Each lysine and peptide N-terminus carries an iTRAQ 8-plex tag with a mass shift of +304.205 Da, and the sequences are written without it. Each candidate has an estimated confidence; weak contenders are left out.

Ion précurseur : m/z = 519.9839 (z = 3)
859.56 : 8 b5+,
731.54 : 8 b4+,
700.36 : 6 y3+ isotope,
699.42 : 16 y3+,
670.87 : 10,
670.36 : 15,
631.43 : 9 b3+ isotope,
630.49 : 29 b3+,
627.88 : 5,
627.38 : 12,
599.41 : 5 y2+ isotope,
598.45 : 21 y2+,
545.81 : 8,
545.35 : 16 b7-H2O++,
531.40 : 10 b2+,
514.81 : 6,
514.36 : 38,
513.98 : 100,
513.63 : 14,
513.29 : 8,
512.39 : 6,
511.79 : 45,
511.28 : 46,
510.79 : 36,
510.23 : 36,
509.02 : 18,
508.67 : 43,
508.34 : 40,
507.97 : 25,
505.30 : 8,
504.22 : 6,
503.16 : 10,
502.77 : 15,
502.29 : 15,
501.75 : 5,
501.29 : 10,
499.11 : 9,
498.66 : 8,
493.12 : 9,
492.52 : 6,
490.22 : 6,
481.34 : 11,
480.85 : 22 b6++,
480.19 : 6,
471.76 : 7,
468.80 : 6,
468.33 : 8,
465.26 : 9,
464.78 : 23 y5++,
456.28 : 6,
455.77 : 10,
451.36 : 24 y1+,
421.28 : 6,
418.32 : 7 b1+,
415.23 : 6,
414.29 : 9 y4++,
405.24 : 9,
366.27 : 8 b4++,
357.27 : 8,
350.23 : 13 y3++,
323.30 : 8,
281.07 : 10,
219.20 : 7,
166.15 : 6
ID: LIVTQTM[+15.9949]K
Conf.: 99%
PTMs: oxidation on M7
Theoretical neutral mass: 1556.9421 Da
Intensity explained: 24%
Backbone bonds with an ion: 7 of 7
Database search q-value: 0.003
Protein: Beta-lactoglobulin (LGB, P02754)
Species: Bos taurus

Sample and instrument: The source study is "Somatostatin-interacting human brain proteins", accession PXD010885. Sample species: Homo sapiens. Recorded for this sample: material: brain frontal lobe extract; clinical group: non-dementia postmortem; extract: streptavidin affinity capture eluate with biotinylated somatostatin peptide baits; mixed baits: SST28, SST14, SST14Δ7–10 control. The proteins had been digested by trypsin. Precursors were fragmented using CID; instrument: Orbitrap Fusion ETD. Fragment tolerance: 0.5 m/z.